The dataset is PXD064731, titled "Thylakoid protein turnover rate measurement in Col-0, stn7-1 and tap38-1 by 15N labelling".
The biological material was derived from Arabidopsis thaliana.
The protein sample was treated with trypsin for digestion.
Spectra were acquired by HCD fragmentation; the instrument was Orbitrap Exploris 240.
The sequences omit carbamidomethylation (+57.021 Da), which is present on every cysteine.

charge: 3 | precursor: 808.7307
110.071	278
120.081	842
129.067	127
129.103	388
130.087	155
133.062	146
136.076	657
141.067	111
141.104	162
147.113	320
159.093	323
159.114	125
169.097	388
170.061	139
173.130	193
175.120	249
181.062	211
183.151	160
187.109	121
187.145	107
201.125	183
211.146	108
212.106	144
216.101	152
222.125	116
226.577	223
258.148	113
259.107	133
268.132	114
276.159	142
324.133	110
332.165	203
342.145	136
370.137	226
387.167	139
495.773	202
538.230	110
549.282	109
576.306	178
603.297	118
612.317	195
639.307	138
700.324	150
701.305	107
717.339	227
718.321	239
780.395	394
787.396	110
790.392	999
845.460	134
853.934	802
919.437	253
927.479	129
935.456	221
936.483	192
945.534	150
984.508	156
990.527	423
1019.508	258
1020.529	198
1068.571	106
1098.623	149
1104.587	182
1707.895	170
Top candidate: AGSGNPAYPGGPFFNPLGFGKDEK (confidence 0.90)
Modified residues: none
Calculated monoisotopic mass: 2423.1546 Da
Bonds covered: 11 of 23
Protein: Photosystem I chlorophyll a/b-binding protein 3-1, chloroplastic (LHCA3, Q9SY97)
Protein positions: 193-216
Protein's organism: Arabidopsis thaliana
Neutral mass: 2423.170 Da
Cleavage: one end was not made by the enzyme
Residues whose order the peaks leave open: A1-G2, G4-N5, P6-A7, P9-F14, P16-L17, G18-F19, G20-D22
Interpreted peaks: 120.081 is Imm-F | 129.067 is b_2 | 129.103 is y_1-H2O | 130.087 is y_1-NH3 | 136.076 is Imm-Y | 141.104 is int(PA-CO) | 147.113 is y_1 | 169.097 is int(PA) | 183.151 is int(PL-CO) | 211.146 is int(PL) | 212.106 is int(NP) | 216.101 is b_3 | 258.148 is y_2-H2O | 259.107 is int(SGN) | 276.159 is y_2 | 332.165 is int(PAY) | 370.137 is b_5-NH3 | 387.167 is b_5 | 495.773 is y_9++ | 538.230 is b_7-NH3 | 576.306 is y_5 | 603.297 is int(PFFNP) | 700.324 is b_8-H2O | 701.305 is b_8-NH3 | 718.321 is b_8 | 780.395 is y_7 | 853.934 is y_16++ | 935.456 is y_17++ | 990.527 is y_9 | 1019.508 is y_19++ | 1104.587 is y_10